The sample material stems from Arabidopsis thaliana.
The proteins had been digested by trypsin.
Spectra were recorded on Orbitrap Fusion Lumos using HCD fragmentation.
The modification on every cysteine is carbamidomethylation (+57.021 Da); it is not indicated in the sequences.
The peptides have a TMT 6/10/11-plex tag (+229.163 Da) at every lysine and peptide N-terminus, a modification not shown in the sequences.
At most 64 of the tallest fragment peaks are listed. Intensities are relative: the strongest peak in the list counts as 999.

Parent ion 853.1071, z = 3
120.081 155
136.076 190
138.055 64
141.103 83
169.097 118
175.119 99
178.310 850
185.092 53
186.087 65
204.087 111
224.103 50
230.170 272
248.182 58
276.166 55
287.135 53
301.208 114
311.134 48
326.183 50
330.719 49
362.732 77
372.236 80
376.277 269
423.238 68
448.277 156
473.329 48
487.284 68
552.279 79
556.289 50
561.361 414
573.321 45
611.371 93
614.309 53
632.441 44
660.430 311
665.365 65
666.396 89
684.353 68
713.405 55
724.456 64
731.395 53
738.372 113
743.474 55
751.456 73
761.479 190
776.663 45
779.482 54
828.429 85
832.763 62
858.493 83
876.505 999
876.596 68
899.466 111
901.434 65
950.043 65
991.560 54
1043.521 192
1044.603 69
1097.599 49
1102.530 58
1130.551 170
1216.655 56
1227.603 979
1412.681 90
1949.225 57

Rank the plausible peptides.
AFIVTDPATGQPSGSAYIEFTR
Match probability: 0.99

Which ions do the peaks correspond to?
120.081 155 immonium F
136.076 190 immonium Y
138.055 64 none
141.103 83 PA-28 internal
169.097 118 PA internal
175.119 99 y1
178.310 850 none
185.092 53 PS internal
186.087 65 GQ internal
204.087 111 none
224.103 50 none
230.170 272 whole tag
248.182 58 none
276.166 55 y2
287.135 53 TGQ internal
301.208 114 b1
311.134 48 none
326.183 50 none
330.719 49 none
362.732 77 none
372.236 80 none
376.277 269 none
423.238 68 y3
448.277 156 b2
473.329 48 none
487.284 68 none
552.279 79 y4
556.289 50 none
561.361 414 b3
573.321 45 none
611.371 93 none
614.309 53 y11^2
632.441 44 none
660.430 311 b4
665.365 65 y5
666.396 89 none
684.353 68 none
713.405 55 none
724.456 64 none
731.395 53 none
738.372 113 none
743.474 55 b5-18
751.456 73 none
761.479 190 b5
776.663 45 none
779.482 54 none
828.429 85 y6
832.763 62 none
858.493 83 b6-18
876.505 999 b6
876.596 68 none
899.466 111 y7
901.434 65 none
950.043 65 none
991.560 54 none
1043.521 192 y9
1044.603 69 b8
1097.599 49 none
1102.530 58 none
1130.551 170 y10
1216.655 56 none
1227.603 979 y11
1412.681 90 y13
1949.225 57 none

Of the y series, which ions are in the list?
y1, y2, y3, y4, y5, y6, y7, y9, y10, y11 and y13.

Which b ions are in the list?
b1, b2, b3, b4, b5, b6 and b8.

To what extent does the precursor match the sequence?
Calculated m/z: 853.1094; error: -2.7 ppm.

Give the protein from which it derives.
Uncharacterized protein T2E22.5 (T2E22.5, Q9C7B4), residues 545 to 566 (shared; other genes: 4).